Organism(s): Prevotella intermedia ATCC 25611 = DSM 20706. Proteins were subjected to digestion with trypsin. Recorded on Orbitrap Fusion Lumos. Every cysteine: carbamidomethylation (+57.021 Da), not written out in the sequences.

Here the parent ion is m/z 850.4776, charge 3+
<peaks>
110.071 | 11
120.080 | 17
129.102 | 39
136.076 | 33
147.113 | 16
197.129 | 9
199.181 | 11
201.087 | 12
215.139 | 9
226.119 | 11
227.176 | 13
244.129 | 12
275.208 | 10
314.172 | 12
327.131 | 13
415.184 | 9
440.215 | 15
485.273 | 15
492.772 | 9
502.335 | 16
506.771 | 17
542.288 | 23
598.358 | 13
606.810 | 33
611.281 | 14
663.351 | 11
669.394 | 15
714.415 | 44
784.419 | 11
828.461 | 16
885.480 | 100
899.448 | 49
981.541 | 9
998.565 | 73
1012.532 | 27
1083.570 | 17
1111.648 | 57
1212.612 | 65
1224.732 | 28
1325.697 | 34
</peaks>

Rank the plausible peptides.
AADKVLADDIAELILIGNPDNIKK, confident

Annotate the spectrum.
[(129.102, "y_1-H2O"), (147.113, "y_1"), (199.181, "internal-LI-CO"), (201.087, "internal-AE"), (227.176, "internal-LI"), (244.129, "internal-DK"), (275.208, "y_2"), (314.172, "internal-IAE"), (327.131, "internal-NPD"), (415.184, "internal-LADD"), (440.215, "internal-PDNI"), (485.273, "b_5"), (502.335, "y_4"), (506.771, "b_10^2"), (542.288, "b_11^2"), (598.358, "b_6"), (606.810, "b_12^2"), (663.351, "b_13^2"), (669.394, "b_7"), (714.415, "y_6"), (784.419, "b_8"), (828.461, "y_7"), (885.480, "y_8"), (899.448, "b_9"), (981.541, "y_9-NH3"), (998.565, "y_9"), (1012.532, "b_10"), (1083.570, "b_11"), (1111.648, "y_10"), (1212.612, "b_12"), (1224.732, "y_11"), (1325.697, "b_13")]

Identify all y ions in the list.
y1, y2, y4, y6, y7, y8, y9, y10 and y11.